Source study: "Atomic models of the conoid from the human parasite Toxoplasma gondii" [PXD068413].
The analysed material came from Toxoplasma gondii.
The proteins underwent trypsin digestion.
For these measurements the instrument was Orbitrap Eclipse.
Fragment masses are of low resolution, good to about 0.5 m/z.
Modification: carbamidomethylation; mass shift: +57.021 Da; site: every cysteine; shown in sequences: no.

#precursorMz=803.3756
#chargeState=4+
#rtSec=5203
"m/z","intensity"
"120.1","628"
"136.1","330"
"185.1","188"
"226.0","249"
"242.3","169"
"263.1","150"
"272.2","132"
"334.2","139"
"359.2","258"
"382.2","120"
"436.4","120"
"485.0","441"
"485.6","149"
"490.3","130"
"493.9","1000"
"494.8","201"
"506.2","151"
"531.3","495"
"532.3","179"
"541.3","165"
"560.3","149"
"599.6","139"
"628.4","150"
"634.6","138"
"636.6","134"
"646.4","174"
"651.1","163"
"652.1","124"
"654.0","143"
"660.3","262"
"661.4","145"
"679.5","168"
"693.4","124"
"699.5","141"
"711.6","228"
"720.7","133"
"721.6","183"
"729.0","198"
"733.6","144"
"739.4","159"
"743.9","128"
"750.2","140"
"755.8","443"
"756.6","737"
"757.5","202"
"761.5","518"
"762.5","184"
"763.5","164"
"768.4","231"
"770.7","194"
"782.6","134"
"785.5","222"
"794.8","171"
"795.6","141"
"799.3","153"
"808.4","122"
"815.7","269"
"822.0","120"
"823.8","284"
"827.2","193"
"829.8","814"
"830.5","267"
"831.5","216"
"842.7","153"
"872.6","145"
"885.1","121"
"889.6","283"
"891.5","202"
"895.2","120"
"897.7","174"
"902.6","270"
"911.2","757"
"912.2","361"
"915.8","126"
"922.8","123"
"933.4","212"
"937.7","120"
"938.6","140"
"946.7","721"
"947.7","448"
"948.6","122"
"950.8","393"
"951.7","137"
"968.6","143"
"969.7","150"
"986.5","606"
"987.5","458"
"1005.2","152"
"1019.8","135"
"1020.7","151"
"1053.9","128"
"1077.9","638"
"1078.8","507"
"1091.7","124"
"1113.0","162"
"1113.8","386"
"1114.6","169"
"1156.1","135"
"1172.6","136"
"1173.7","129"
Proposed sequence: LEDPTHRDFLSQAFYAFDAPQTEGDSPR (prob. 0.99)
Modified residues: none; Molecular formula: C142H204N38O48; Error: +1.3 ppm; Bond coverage: 14 of 27; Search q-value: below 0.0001; Observed mass: 3209.473 Da
Matched peaks:
493.9 → y9++
829.8 → b14++
911.2 → b15++
946.7 → b16++
1077.9 → b18++
120.1 → immonium F
986.5 → y9
761.5 → y7
531.3 → y5
987.5 → y9 13C
755.8 → b13++
950.8 → y17++
136.1 → immonium Y
889.6 → y8
359.2 → y3
762.5 → y7 13C
532.3 → y5 13C
799.3 → p-H2O++++
968.6 → y9-H2O
1172.6 → y11
272.2 → y2
693.4 → b6